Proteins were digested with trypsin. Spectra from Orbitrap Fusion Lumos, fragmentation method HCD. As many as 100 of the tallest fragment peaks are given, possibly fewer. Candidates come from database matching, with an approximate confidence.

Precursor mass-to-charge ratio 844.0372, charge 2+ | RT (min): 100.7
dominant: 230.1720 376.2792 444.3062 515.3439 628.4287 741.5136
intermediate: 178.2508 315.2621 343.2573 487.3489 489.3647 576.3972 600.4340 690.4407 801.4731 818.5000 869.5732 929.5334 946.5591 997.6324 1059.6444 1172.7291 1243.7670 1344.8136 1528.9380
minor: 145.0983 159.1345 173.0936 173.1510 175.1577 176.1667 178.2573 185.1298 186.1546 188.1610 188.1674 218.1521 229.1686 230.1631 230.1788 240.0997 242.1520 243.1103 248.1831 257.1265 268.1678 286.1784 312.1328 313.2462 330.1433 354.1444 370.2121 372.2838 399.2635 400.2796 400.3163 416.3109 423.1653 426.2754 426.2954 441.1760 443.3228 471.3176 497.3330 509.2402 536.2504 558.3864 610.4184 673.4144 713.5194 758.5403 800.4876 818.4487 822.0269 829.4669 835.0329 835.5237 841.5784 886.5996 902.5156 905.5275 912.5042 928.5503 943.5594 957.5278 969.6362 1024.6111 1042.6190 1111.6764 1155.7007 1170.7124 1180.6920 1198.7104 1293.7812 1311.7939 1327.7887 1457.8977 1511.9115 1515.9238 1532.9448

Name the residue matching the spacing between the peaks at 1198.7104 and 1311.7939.
The two peaks differ by 113.0835; this matches leucine or isoleucine (L/I), residue mass 113.0841.

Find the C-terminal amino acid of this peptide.
K, that is, lysine.

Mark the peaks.
y1 376.28 | y2 489.36 | y3 576.40 | y4 690.44 | y5 818.50 | y6 946.56 | y7 1059.64 | y8 1172.73 | y9 1243.77 | y10 1344.81 | b1 343.26 | b2 444.31 | b3 515.34 | b4 628.43 | b5 741.51 | b6 869.57 | b7 997.63 | b8 1111.68 | b9 1198.71 | b10 1311.79 | y3-18 558.39 | y4-17 673.41 | y5-18 800.49 | y5-17 801.47 | y6-18 928.55 | y6-17 929.53 | y7-17 1042.62 | y8-17 1155.70 | y10-17 1327.79 | b2-18 426.30 | b3-18 497.33 | b4-18 610.42 | b9-18 1180.69 | b10-18 1293.78 | a1 315.26 | a2 416.31 | a3 487.35 | a4 600.43 | a5 713.52 | a6 841.58 | a7 969.64 | a9 1170.71 | prec-18^2 835.03 | prec-17^2 835.52 | int TA-28 145.10 | int TA 173.09 | int AI 185.13 | int LQ 242.15 | int QN 243.11 | int QQ 257.13 | int TAI-18 268.17 | int TAI 286.18 | int QNS-18 312.13 | int QNS 330.14 | int LQQ 370.21 | int TAIL 399.26 | int AILQ 426.28 | tag ion 230.17

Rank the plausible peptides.
[TMT6plex]-LTAILQQNSLK[TMT6plex] (99%)